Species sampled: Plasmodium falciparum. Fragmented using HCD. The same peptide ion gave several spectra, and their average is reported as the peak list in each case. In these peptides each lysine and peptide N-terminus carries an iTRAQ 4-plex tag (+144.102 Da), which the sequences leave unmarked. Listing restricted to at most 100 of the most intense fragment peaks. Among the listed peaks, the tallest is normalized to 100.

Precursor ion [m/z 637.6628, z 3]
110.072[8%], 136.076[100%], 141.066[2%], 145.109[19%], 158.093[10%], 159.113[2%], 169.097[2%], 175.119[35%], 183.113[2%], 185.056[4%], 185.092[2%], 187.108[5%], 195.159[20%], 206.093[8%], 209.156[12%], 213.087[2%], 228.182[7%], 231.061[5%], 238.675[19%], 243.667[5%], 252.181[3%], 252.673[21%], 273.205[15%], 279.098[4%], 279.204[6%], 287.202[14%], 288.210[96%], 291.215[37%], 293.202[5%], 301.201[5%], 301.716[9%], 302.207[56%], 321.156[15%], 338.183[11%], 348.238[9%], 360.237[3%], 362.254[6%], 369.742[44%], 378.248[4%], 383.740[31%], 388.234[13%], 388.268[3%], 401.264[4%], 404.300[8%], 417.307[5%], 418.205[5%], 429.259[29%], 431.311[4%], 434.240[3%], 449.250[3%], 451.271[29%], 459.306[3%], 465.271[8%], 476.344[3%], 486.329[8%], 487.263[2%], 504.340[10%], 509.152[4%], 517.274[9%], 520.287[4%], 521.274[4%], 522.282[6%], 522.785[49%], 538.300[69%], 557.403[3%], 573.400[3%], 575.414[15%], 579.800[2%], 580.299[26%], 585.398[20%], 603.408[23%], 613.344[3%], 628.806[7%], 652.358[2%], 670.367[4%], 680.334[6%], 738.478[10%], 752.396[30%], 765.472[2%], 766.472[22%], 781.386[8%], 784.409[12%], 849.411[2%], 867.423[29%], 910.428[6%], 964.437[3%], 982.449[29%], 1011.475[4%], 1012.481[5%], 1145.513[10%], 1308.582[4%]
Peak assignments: y1+ (175.119) | y2+ (338.183) | y3+ (451.271) | y4+ (538.300) | y6+ (752.396) | y7+ (867.423) | y8+ (982.449) | y9+ (1145.513) | y10+ (1308.582) | b1+ (417.307) | b1++ (209.156) | b2+ (504.340) | b2++ (252.673) | b3+ (603.408) | b3++ (302.207) | b4+ (766.472) | b4++ (383.740) | b5++ (465.271) | b6++ (522.785) | b7++ (580.299) | y1-NH3+ (158.093) | y2-NH3+ (321.156) | y3-NH3+ (434.240) | y4-H2O+ (520.287) | y4-NH3+ (521.274) | y7-H2O+ (849.411) | y8-H2O+ (964.437) | b2-H2O+ (486.329) | b2-H2O++ (243.667) | b3-H2O+ (585.398) | b3-H2O++ (293.202) | b8-H2O++ (628.806) | a2+ (476.344) | a3+ (575.414) | a4+ (738.478) | int(SV-CO) (159.113) | int(SV-H2O) (169.097) | int(SV) (187.108) | int(DD) (231.061) | int(YD) (279.098) | int(YDDD) (509.152) | imm. Y (136.076) | tag ion (145.109)
Ranking:
1. KSVYYDDDVSLYR (99%)
Mods: only the fixed ones
Calculated monoisotopic mass: 1909.9665 Da
Intensity explained: 62%
Bond coverage: 11 of 12
Order not fixed by the main ion series: D8-V9